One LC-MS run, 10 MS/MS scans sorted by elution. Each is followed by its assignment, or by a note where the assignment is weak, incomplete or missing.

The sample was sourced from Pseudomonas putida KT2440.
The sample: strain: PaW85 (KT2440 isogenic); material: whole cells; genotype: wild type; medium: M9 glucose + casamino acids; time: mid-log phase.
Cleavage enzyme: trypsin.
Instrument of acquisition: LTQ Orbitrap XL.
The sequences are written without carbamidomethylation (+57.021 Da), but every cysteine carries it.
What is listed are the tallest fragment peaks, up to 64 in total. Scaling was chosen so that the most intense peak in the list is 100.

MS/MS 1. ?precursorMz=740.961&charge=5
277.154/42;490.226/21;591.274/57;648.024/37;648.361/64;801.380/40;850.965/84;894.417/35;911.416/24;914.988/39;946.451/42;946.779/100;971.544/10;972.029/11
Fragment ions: 490.226 = y4, 591.274 = y5, 801.380 = y15(2+), 911.416 = y17(2+), 894.417 = y25(3+), 946.451 = y27(3+), 946.779 = y27(3+) iso1
What it could be:
- QVLTQQYGVESSRVDSVGYGETRPVADNATEEGR isolated at M+3 (low, 55%)
Neutral mass: 3699.769 Da (M+3 peak)

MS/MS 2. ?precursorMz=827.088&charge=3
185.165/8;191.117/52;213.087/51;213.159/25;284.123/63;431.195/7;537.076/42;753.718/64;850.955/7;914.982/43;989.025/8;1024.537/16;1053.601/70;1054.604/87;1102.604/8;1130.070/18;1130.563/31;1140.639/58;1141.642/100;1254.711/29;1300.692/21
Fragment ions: 1102.604 = y10, 1300.692 = y12, 850.955 = y16(2+), 914.982 = y18(2+), 1130.070 = y22(2+), 753.718 = y22(3+), 431.195 = b4, 191.117 = a2, 1130.563 = y22(2+) iso1
What it could be:
- AFPDAFGAELSAPTPHDHVTVLGK isolated at M+2 (high, 90%)
Monoisotopic mass: 2476.2387 Da; Protein: OLD protein-like TOPRIM domain-containing protein (PP_3680, Q88GP0); Neutral mass: 2478.242 Da (M+2 peak); Residues whose order the peaks leave open: A1-F2, P3-D4, A5-F6, G7-A8, E9-A12, P13-T14, P15-K24

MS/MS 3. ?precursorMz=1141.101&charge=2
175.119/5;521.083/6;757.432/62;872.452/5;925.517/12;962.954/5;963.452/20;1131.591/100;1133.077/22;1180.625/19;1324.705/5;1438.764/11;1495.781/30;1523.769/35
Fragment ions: 175.119 = y1, 757.432 = y7, 872.452 = y8, 1438.764 = y13, 925.517 = y17(2+), 1523.769 = b14, 1495.781 = a14, 1131.591 = prec-18(2+)
What it could be:
- EATEAAIRNPLLEDVNLQGAR isolated at M+1 (high, 90%)
Monoisotopic mass: 2279.1870 Da; Protein: Cell division protein FtsZ (ftsZ, Q59692); Neutral mass: 2280.187 Da (M+1 peak); Residues whose order the peaks leave open: E1-E4, A5-R8, N9-E13, V15-A20

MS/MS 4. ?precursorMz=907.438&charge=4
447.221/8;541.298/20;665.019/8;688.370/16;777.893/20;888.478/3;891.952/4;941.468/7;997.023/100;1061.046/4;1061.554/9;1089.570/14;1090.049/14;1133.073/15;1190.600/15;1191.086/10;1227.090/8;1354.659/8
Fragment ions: 777.893 = y15(2+), 891.952 = y17(2+), 997.023 = y19(2+), 665.019 = y19(3+), 1061.046 = y21(2+), 1089.570 = y22(2+), 1133.073 = y23(2+), 1190.600 = y24(2+), 1061.554 = y21(2+) iso1
What it could be:
- EMDNDKLASELDSGGAPLIDTRPTDDLGVAEGPAR isolated at M+1 (low, 60%)
Neutral mass: 3625.723 Da (M+1 peak)

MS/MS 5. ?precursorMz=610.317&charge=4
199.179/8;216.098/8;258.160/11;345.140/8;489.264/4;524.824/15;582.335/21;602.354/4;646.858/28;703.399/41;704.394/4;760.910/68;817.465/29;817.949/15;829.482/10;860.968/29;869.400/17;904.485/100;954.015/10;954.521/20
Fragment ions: 524.824 = y9(2+), 582.335 = y10(2+), 646.858 = y11(2+), 703.399 = y12(2+), 760.910 = y13(2+), 817.465 = y14(2+), 860.968 = y15(2+), 904.485 = y16(2+), 954.015 = y17(2+), 216.098 = b3, 345.140 = b4, 954.521 = y17(2+) iso1
What it could be:
- TGGEWVSSLDLEDLISRHPAVR isolated at M+1 (very high, 99%)
Monoisotopic mass: 2436.2397 Da; Protein: Medium-chain-fatty-acid CoA ligase (PP_0763, Q88PT5); Neutral mass: 2437.239 Da (M+1 peak); Residues whose order the peaks leave open: T1-G3, L14-R22

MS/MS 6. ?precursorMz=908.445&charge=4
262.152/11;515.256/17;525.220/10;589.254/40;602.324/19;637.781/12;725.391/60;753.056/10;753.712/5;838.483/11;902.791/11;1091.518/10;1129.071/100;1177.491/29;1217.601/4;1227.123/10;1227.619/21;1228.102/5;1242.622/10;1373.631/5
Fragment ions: 262.152 = y2, 602.324 = y5, 1217.601 = y12, 1129.071 = y22(2+), 753.056 = y22(3+), 1227.123 = y24(2+), 525.220 = b9(2+), 1177.491 = b10, 589.254 = b10(2+), 637.781 = b11(2+), 1373.631 = b12, 1242.622 = b23(2+), 1227.619 = y24(2+) iso1
What it could be:
- HDHVSPNFDQPVPSLADCLGLLAAESASVPKDSR isolated at M+1 (low, 60%)
Neutral mass: 3629.751 Da (M+1 peak)

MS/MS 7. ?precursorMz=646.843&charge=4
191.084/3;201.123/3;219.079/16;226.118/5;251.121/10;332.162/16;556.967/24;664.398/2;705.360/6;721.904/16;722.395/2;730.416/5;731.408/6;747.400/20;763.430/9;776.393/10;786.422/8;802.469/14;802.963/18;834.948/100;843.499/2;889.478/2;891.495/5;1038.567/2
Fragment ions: 731.408 = y7, 664.398 = y12(2+), 721.904 = y13(2+), 786.422 = y14(2+), 834.948 = y15(2+), 556.967 = y15(3+), 891.495 = y16(2+), 201.123 = int SL
What it could be:
- DGGGMASLLLPEDVEIRVPSTVTAR isolated at M+1 (high, 90%)
Monoisotopic mass: 2582.3374 Da; Protein: Phosphoheptose isomerase (gmhA, A5W8R3); Neutral mass: 2583.343 Da (M+1 peak); Residues whose order the peaks leave open: D1-L9, V14-V18, P19-R25

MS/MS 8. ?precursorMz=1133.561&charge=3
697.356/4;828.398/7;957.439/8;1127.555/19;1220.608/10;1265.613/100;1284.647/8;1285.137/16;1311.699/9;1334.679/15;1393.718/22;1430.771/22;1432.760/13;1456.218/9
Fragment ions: 1265.613 = y10, 1393.718 = y11, 697.356 = y11(2+), 1284.647 = y23(2+), 828.398 = b7, 957.439 = b8, 1127.555 = b10, 1285.137 = y23(2+) iso1
What it could be:
- GNWQDKVEGLAAGADDYLVKPFQFEELEAR isolated at M+3 (low, 60%)
Neutral mass: 3397.661 Da (M+3 peak)

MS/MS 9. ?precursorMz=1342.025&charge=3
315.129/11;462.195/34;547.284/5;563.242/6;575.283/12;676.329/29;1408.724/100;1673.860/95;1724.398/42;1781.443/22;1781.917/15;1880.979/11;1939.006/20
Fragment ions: 1408.724 = y14, 1673.860 = y32(2+), 1724.398 = y33(2+), 315.129 = b4, 462.195 = b5, 575.283 = b6, 676.329 = b7, 1781.917 = b35(2+), 547.284 = a6
What it could be:
- GGAEFITPLTLQALSGHPVHMDLLDPAAEAAMGHIELAK isolated at M+2 (low, 60%)
Neutral mass: 4023.053 Da (M+2 peak)

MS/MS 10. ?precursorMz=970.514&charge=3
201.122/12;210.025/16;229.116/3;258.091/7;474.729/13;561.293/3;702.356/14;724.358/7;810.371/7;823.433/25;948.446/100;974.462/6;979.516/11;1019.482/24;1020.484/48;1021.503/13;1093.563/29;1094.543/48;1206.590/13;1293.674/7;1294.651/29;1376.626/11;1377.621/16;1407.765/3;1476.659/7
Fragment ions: 561.293 = y5, 724.358 = y6, 823.433 = y7, 979.516 = y9, 1093.563 = y10, 1293.674 = y12, 702.356 = b7, 974.462 = b11, 258.091 = b3-18
What it could be:
- GSMVVDIGGGTTEIALISLNGVVYAESVR isolated at M+2 (moderate, 70%)
- GSMVVDIGGGTTEIALISLN(+0.98)GVVYAESVR isolated at M+1 (very low, 20%)
A deamidated peptide is hard to tell from a heavier isotope of the unmodified one.
Protein: Cell shape-determining protein MreB (mreB, Q88PB7); Neutral mass: 2908.520 Da (M+2 peak)